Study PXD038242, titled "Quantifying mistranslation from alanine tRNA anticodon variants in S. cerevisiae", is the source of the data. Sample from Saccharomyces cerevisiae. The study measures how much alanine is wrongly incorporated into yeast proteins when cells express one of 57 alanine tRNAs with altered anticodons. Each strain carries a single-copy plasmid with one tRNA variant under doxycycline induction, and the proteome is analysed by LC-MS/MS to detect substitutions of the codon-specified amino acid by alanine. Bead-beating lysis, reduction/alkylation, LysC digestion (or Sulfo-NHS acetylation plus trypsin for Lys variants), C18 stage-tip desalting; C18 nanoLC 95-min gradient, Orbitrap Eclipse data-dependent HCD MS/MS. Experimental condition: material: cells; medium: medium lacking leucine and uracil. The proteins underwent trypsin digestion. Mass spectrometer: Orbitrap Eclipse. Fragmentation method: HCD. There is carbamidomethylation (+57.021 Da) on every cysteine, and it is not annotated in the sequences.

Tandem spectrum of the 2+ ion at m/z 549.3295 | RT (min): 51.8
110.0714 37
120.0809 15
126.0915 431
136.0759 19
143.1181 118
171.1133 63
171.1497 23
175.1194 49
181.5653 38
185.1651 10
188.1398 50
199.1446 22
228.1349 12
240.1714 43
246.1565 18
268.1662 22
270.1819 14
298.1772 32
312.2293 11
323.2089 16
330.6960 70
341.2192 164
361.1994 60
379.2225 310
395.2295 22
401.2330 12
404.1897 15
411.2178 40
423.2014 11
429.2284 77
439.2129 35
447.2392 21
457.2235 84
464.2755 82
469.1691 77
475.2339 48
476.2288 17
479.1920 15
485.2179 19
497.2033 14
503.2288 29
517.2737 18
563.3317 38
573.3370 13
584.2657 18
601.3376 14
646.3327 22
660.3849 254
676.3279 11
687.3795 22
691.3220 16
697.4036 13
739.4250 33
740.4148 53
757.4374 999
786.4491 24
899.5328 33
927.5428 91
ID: AVK(ac)PPGLFAR
Conf.: very high, 99%
Formula: C52H84N14O12 | Precursor mass error: +4.7 ppm | Backbone bonds with an ion: 6 of 9 | Protein match: Phospholipid-transporting ATPase DRS2 (DRS2, P39524) | Position in protein: 105-114 | Precursor neutral mass: 1096.644 Da
Fragment annotation:
- 120.08: F immonium
- 126.09: K(ac)-NH3 immonium
- 143.12: a(2)
- 171.11: b(2)
- 175.12: y(1)
- 246.16: y(2)
- 268.17: b(5)(2+)
- 270.18: int(VK(ac))
- 323.21: b(3)-H2O
- 330.70: y(6)(2+)
- 341.22: b(3)
- 379.22: y(7)(2+)
- 464.28: y(8)(2+)
- 563.33: y(5)
- 660.38: y(6)
- 740.41: y(7)-NH3
- 757.44: y(7)
- 927.54: y(8)